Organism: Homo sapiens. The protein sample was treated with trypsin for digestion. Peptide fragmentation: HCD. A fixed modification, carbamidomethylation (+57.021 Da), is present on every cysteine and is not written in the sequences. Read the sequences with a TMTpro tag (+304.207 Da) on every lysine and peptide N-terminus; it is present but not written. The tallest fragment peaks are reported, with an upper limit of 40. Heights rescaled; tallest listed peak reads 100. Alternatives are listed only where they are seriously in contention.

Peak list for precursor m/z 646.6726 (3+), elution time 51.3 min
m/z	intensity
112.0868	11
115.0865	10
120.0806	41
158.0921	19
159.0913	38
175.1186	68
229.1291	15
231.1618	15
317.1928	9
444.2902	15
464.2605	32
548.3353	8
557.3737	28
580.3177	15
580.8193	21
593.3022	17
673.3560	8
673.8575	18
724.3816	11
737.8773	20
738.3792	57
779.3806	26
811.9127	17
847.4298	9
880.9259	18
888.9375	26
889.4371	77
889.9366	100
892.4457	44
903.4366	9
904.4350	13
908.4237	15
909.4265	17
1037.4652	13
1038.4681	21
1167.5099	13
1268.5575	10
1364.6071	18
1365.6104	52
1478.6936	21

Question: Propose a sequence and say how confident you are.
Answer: RLPTEEEWEFAAR
Confidence: 99%

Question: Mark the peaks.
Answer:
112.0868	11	immonium R-NH3
115.0865	10	?
120.0806	41	immonium F
158.0921	19	y1-NH3
159.0913	38	immonium W
175.1186	68	y1
229.1291	15	y2-NH3
231.1618	15	b1^2
317.1928	9	y3
444.2902	15	?
464.2605	32	y4
548.3353	8	?
557.3737	28	b2-NH3
580.3177	15	b7^2
580.8193	21	b7^2 isotope
593.3022	17	y5
673.3560	8	b8^2
673.8575	18	?
724.3816	11	?
737.8773	20	b9^2
738.3792	57	?
779.3806	26	y6
811.9127	17	?
847.4298	9	?
880.9259	18	?
888.9375	26	?
889.4371	77	?
889.9366	100	?
892.4457	44	?
903.4366	9	?
904.4350	13	?
908.4237	15	y7
909.4265	17	y7 isotope
1037.4652	13	y8
1038.4681	21	?
1167.5099	13	?
1268.5575	10	?
1364.6071	18	y11
1365.6104	52	?
1478.6936	21	?